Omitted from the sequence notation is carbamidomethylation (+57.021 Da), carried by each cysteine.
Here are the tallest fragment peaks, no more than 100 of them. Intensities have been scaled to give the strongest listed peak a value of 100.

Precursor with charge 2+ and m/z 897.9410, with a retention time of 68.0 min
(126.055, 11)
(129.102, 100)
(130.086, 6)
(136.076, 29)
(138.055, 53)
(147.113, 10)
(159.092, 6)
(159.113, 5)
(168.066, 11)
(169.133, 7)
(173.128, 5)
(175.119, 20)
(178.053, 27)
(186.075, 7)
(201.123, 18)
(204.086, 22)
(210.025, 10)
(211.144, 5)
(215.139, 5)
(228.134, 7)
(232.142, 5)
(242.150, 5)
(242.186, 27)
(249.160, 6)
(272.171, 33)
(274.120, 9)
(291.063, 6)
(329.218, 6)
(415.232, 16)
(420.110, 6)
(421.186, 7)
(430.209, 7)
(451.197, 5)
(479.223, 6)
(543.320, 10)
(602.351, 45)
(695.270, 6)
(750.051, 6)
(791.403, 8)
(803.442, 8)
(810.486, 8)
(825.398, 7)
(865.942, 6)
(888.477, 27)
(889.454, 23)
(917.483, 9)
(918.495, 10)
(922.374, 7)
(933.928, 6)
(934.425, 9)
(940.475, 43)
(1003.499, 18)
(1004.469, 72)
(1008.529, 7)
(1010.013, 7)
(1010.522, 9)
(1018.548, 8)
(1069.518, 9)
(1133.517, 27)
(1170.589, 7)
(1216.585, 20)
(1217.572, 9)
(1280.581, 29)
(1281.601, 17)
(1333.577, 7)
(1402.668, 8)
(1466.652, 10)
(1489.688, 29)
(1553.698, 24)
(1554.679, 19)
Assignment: LKSWFEPLVEDM[Oxidation]Q[Deamidated]R (99%)
Matched intensity: 33%
Backbone bonds with an ion: 8 of 13
Organism: Homo sapiens
Order not fixed by the main ion series: L1-K2, P7-V9, E10-D11, M12-Q13
Annotated peaks:
y8: 1004.469
y8-CH4SO: 940.475
y12-CH4SO: 1489.688
y10: 1280.581
y9: 1133.517
b2: 242.186
y12: 1553.698
y1: 175.119
y10-CH4SO: 1216.585
y11: 1466.652
y9-CH4SO: 1069.518
b6: 791.403
y11-CH4SO: 1402.668
internal SWF: 421.186
b3: 329.218
precursor-CH4SO++: 865.942
y5: 695.270
immonium W: 159.092
y3: 451.197

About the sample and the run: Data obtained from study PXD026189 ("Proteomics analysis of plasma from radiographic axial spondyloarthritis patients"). Organism of origin: Homo sapiens. Conditions of this sample: material: depleted plasma; treatment: adalimumab; clinical group: axial spondyloarthritis, non-responder. Proteolysis: trypsin. Acquisition instrument: Q Exactive HF.